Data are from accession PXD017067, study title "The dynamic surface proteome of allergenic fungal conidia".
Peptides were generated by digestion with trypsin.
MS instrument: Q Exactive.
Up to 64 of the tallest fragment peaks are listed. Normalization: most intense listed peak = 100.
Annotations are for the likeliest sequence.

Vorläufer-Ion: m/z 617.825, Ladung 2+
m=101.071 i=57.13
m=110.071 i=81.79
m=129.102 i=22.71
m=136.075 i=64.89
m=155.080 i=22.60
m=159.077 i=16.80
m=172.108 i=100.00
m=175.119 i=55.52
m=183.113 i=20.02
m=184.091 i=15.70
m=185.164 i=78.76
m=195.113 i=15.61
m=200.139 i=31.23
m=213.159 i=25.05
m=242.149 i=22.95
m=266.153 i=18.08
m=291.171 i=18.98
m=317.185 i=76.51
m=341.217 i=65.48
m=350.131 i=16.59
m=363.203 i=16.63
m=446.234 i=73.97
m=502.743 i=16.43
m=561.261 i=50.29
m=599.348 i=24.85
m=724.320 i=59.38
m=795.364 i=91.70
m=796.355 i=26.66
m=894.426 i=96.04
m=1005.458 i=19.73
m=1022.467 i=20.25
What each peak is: 175.119 (y1 +R), 446.234 (y4 +AAE), 561.261 (y5 +D), 724.320 (y6 +Y), 795.364 (y7 +A), 894.426 (y8 +V), 213.159 (b2 +VL), 341.217 (b3 +Q), 1005.458 (y9-NH3), 502.743 (y9-H2O++), 185.164 (a2), 242.149 (int(LQ)), 350.131 (int(AYD)), 101.071 (Imm-Q), 136.075 (Imm-Y)
Best match: VLQVAYDAAER
Confidence: confident, 99%
PTMs: none
Chemical formula: C54H87N15O18
Theoretical neutral mass: 1233.6354 Da
Explained intensity: 60%
Cleavages seen: 7 of 10
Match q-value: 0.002
Source protein: Alpha-1,3-glucanase, putative (AFUA_5G03940, Q4WER5)
Protein positions: 73-83
Residues whose order the peaks leave open: V1-L2, A8-E10